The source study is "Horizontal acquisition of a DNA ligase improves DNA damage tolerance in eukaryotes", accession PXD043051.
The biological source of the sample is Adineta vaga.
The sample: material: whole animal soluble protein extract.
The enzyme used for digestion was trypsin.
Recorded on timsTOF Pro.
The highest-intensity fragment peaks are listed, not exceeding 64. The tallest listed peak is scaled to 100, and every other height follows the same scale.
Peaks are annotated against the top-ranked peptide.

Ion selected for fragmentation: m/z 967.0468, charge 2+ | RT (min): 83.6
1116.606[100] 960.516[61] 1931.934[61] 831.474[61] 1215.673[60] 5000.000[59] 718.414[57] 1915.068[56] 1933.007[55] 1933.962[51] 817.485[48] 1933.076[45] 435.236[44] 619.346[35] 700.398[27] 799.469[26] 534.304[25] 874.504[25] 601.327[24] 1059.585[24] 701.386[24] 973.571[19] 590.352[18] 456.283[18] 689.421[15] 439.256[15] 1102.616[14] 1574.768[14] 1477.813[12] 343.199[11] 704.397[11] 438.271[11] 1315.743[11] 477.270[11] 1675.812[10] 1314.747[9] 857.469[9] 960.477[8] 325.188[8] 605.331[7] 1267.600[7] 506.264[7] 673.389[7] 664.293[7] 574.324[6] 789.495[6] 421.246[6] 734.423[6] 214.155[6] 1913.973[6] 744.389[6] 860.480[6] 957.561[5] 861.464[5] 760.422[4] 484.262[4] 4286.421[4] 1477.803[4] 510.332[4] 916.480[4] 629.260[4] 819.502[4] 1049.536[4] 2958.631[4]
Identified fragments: 435.236 y3+, 534.304 y4+, 734.423 y6+, 831.474 y7+, 960.516 y8+, 1059.585 y9+, 1116.606 y10+, 1215.673 y11+, 1314.747 y12+, 1477.803 y13+, 343.199 b3+, 456.283 b4+, 619.346 b5+, 718.414 b6+, 817.485 b7+, 874.504 b8+, 973.571 b9+, 1102.616 b10+, 325.188 b3-H2O+, 438.271 b4-H2O+, 439.256 b4-NH3+, 700.398 b6-H2O+, 701.386 b6-NH3+, 799.469 b7-H2O+, 214.155 a2+, 1933.076 prec+, 477.270 int(TLYV), 1315.743 y12+ 13C
Possible sequences:
1. QITLYVVGVEPSIVPYR - high
Modifications: none
Theoretical neutral mass: 1932.0720 Da
Share of listed intensity explained: 61%
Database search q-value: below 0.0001
Order not shown by the fragments: Q1-T3, S12-I13, P15-R17